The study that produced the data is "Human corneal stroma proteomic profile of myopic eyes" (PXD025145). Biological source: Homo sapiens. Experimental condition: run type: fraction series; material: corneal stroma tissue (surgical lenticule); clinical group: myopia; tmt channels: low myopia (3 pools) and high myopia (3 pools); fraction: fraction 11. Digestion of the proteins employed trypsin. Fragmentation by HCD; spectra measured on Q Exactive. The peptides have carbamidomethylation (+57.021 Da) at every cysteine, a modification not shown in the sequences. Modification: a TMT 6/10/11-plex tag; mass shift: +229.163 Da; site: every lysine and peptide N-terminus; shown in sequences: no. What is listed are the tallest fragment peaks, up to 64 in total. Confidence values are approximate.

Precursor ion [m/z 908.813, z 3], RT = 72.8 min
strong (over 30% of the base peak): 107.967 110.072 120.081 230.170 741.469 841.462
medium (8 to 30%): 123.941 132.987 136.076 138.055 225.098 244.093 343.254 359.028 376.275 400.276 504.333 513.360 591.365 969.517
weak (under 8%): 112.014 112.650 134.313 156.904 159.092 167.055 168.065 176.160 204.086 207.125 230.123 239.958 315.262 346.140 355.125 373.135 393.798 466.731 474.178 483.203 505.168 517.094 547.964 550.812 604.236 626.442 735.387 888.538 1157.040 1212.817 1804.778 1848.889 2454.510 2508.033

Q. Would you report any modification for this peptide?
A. No, there is none to report.

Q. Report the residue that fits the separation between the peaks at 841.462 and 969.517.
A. Gap 128.055: glutamine (Q), residue mass 128.059.

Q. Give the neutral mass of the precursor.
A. 2723.417 Da; that is (m/z − 1.00728) times 3.

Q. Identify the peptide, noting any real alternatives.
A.
1) LGILDFTEQDVASHQSYSQK	very strong

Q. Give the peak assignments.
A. 110.072 -> immonium H; 120.081 -> immonium F; 136.076 -> immonium Y; 225.098 -> internal-SH; 230.170 -> intact tag; 244.093 -> internal-QD; 315.262 -> a1; 343.254 -> b1; 355.125 -> internal-EQD-H2O; 373.135 -> internal-EQD; 376.275 -> y1; 400.276 -> b2; 504.333 -> y2; 513.360 -> b3; 591.365 -> y3; 626.442 -> b4; 741.469 -> b5; 841.462 -> y5; 888.538 -> b6; 969.517 -> y6

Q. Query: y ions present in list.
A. y1, y2, y3, y5 and y6.

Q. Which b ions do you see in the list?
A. b1, b2, b3, b4, b5 and b6.